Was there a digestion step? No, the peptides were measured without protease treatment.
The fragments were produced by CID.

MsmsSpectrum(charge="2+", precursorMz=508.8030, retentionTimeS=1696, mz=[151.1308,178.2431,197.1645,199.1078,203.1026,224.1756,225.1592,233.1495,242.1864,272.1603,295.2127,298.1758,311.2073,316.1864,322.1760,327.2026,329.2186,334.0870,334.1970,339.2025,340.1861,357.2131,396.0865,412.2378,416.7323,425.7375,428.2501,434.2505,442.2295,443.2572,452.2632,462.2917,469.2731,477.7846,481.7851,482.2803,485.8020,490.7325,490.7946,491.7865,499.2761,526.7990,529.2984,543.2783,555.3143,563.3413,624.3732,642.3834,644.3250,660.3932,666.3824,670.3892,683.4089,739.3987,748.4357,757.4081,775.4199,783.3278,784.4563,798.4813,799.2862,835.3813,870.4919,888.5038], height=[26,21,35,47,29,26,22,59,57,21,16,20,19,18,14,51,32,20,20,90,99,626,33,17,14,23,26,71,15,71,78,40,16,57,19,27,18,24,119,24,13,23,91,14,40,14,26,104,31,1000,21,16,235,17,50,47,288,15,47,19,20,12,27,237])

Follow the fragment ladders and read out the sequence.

Precursor: m/z 508.8030; charge: 2+; neutral mass: 1015.591 Da.

The y-ion series, read from the C-terminus, with a start of 19.018 (water plus a proton):
y2 233.1495: +214.1317 = maybe L/I + T; order not shown
y3 334.1970: +101.0475 = T
y4 462.2917: +128.0947 = K
y5 563.3413: +101.0496 = T
y6 660.3932: +97.0519 = P
y7 775.4199: +115.0267 = D
y8 888.5038: +113.0839 = L/I
Intact peptide (MH+) less the final y ion: 128.09 = K

b series read N-terminus first; origin at a proton (1.007):
b2 242.1864: +241.1791 = maybe K + L/I; order not shown
b3 357.2131: +115.0267 = D
b5 555.3143: +198.1012 = maybe P + T; order not shown
b6 683.4089: +128.0946 = K
b7 784.4563: +101.0474 = T
Last b ion to whole peptide (MH+, less water): 214.13 = maybe L/I + T; order not shown

Putting the steps together: KLDPTKT<gap 214.1317>. This is not a full sequence. Any L could be I.

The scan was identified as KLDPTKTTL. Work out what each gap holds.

214.1317 = TL (calculated 214.132)
Calculated mass 1015.591 Da; observed 1015.591 Da.

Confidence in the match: 0.99
Explained peaks:
- 199.1078: internal PT
- 203.1026: internal TT
- 224.1756: b2-H2O
- 225.1592: b2-NH3
- 233.1495: y2
- 242.1864: b2
- 316.1864: y3-H2O
- 327.2026: internal PTK
- 329.2186: a3
- 334.1970: y3
- 339.2025: b3-H2O
- 340.1861: b3-NH3
- 357.2131: b3
- 428.2501: internal PTKT
- 434.2505: b8-H2O^2+
- 442.2295: internal DPTK
- 443.2572: b8^2+
- 462.2917: y4
- 529.2984: internal PTKTT
- 555.3143: b5
- 563.3413: y5
- 642.3834: y6-H2O
- 660.3932: y6
- 666.3824: b6-NH3
- 683.4089: b6
- 757.4081: y7-H2O
- 775.4199: y7
- 784.4563: b7
- 870.4919: y8-H2O
- 888.5038: y8